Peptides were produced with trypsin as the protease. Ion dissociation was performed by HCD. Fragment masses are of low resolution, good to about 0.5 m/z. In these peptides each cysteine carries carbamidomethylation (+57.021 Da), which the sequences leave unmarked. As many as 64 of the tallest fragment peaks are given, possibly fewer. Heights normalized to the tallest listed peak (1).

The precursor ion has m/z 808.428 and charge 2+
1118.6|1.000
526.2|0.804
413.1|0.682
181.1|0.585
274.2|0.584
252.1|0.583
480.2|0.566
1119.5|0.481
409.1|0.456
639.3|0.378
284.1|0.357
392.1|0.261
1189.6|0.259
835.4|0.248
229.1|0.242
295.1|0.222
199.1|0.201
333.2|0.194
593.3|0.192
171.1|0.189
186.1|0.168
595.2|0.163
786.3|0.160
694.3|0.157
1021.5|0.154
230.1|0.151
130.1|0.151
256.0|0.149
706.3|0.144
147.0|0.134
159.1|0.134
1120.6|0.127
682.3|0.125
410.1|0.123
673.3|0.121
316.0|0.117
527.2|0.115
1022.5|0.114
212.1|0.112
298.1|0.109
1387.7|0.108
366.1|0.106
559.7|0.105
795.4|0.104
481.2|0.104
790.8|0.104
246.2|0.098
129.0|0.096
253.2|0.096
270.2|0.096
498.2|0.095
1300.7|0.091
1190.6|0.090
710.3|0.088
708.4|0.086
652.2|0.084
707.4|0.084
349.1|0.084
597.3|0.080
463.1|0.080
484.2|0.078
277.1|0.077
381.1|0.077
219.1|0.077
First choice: [Carbamyl]-ANPTAPWELIFSVK [leaning]
Fragment annotation: 147.0 = y_1+; 246.2 = y_2+; 333.2 = y_3+; 480.2 = y_4+; 593.3 = y_5+; 706.3 = y_6+; 835.4 = y_7+; 1021.5 = y_8+; 1118.6 = y_9+; 559.7 = y_9++; 1189.6 = y_10+; 1387.7 = y_12+; 694.3 = y_12++; 229.1 = b_2+; 498.2 = b_5+; 595.2 = b_6+; 129.0 = y_1-H2O+; 463.1 = y_4-NH3+; 212.1 = b_2-NH3+; 409.1 = b_4-H2O+; 298.1 = a_3+; 159.1 = W immonium; 707.4 = y_6+ M+1; 1022.5 = y_8+ M+1; 1119.5 = y_9+ M+1; 1190.6 = y_10+ M+1